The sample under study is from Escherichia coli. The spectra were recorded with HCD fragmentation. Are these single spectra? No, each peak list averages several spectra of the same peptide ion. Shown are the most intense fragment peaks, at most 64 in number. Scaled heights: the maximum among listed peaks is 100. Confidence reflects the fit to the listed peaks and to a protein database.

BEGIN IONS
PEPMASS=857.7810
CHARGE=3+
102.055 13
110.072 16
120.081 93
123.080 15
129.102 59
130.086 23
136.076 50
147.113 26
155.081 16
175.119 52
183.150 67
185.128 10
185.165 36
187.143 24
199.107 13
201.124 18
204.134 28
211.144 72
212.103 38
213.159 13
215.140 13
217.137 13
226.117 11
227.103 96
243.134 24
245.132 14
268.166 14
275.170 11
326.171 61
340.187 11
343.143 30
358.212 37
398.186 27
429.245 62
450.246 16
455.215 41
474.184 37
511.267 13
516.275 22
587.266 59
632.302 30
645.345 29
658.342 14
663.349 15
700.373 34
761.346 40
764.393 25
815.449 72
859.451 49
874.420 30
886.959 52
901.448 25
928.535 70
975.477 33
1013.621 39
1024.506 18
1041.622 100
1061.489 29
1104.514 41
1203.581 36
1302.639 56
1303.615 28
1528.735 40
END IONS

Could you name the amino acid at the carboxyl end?
K (lysine).

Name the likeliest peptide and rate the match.
IPGGMMLVPLFLGALC[Carbamidomethyl]HTFSPGAGK
Confidence: firm

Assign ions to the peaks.
147.113 y(1), 204.134 y(2), 275.170 y(3), 429.245 y(5), 516.275 y(6), 663.349 y(7), 764.393 y(8), 901.448 y(9), 1061.489 y(10), 1302.639 y(13), 886.959 y(17)^2+, 211.144 b(2), 268.166 b(3), 587.266 b(6), 129.102 y(1)-18, 130.086 y(1)-17, 645.345 y(7)-18, 183.150 a(2), 212.103 int. PGG, 226.117 int. PGA, 343.143 int. PGGM, 358.212 int. PLF, 474.184 int. PGGMM, 110.072 imm. H, 120.081 imm. F

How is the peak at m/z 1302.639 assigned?
m/z 1302.639 is labelled y(13), which refers to the last 13 residues (GALCHTFSPGAGK), charge 1+.

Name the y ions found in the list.
y1, y2, y3, y5, y6, y7, y8, y9, y10, y13 and y17.

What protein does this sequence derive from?
2-keto-3-deoxygluconate permease (kdgT, P0A712), residues 10 to 34.